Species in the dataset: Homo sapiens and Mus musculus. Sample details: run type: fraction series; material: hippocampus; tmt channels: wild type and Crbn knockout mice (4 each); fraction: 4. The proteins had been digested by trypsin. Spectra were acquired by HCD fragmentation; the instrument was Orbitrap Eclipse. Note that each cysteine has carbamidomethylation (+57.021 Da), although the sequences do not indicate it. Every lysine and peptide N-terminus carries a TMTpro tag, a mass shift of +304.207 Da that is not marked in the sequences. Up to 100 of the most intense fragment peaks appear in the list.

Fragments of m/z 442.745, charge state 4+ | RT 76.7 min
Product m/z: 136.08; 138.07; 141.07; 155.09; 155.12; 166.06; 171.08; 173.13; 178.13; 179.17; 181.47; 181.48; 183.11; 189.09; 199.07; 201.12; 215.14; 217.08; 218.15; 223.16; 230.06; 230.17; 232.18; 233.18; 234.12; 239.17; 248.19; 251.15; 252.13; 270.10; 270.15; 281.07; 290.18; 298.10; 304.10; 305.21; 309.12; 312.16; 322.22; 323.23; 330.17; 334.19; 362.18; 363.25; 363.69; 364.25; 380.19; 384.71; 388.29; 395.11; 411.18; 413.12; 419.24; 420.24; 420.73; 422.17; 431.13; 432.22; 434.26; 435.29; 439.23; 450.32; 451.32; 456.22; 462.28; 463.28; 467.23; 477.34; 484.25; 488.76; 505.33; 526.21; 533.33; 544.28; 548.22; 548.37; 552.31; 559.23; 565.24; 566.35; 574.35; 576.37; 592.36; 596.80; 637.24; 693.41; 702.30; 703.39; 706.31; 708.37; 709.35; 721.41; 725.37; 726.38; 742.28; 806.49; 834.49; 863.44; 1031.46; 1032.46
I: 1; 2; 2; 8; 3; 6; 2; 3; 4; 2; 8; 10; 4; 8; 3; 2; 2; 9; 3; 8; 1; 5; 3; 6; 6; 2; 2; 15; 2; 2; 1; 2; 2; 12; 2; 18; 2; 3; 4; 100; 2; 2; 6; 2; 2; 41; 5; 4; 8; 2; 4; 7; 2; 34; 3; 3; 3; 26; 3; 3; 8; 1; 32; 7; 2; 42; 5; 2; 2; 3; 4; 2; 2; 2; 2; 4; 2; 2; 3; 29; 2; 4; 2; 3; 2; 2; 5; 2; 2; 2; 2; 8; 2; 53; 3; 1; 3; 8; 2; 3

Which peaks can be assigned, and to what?
y1 at 451.32 | y2 at 566.35 | y3 at 726.38 | y3(2+) at 363.69 | y4 at 863.44 | y4(2+) at 432.22 | y5(2+) at 488.76 | y7(2+) at 596.80 | b2 at 463.28 | b3 at 576.37 | y3-18 at 708.37 | y3-17 at 709.35 | y6-18(2+) at 544.28 | a2 at 435.29 | a3 at 548.37 | int LSE-18 at 312.16 | int LSE at 330.17 | int ELH-18 at 362.18 | int ELH at 380.19 | int LHC at 411.18 | int HCD at 413.12 | int SELH at 467.23 | int LHCD at 526.21 | intact tag at 305.21

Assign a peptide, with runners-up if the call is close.
ASLSELHCDK
Probability correct: 0.99
Competing matches: none in contention

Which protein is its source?
Hemoglobin subunit beta-2 (Hbb-b2, P02089, Mus musculus), residues 87 to 96; the same sequence is also encoded elsewhere (other genes: 6).

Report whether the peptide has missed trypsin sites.
Missed cleavages: none.

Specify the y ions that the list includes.
y1, y2, y3, y4, y5 and y7.

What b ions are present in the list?
b2 and b3.